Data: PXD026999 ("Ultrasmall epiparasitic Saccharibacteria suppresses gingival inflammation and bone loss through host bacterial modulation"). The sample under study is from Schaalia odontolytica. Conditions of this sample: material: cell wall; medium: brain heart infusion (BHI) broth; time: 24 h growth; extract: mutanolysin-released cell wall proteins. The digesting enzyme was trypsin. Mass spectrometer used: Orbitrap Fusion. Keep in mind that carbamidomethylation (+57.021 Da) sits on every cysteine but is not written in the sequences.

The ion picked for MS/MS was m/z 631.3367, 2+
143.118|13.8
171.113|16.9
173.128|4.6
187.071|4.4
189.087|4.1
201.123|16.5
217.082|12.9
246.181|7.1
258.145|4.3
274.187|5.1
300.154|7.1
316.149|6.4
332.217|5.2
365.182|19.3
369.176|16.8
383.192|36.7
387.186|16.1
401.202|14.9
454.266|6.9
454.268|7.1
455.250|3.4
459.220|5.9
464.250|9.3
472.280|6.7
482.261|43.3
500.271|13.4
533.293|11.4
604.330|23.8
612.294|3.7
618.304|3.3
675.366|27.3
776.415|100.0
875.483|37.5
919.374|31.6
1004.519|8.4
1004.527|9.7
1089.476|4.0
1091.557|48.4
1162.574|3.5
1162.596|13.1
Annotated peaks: y2 = 246.181 | y5 = 533.293 | y6 = 604.330 | y7 = 675.366 | y8 = 776.415 | y9 = 875.483 | y10 = 1004.527 | y11 = 1091.557 | y12 = 1162.596 | b2 = 171.113 | b3 = 258.145 | b4 = 387.186 | b4-H2O = 369.176 | a2 = 143.118 | int VT-CO = 173.128 | int SE-CO = 189.087 | int VT = 201.123 | int SE = 217.082 | int SEV = 316.149 | int EVTA = 401.202
Candidate: VASEVTAAATDVK
ID confidence: 99%
Modified residues: none | Molecular formula: C53H92N14O21 | Mass error: +2.1 ppm | Explained intensity: 64% | Bonds covered: 9 of 12 | From protein: Phosphoenolpyruvate carboxykinase [GTP] (pckG, A0A6N2S620)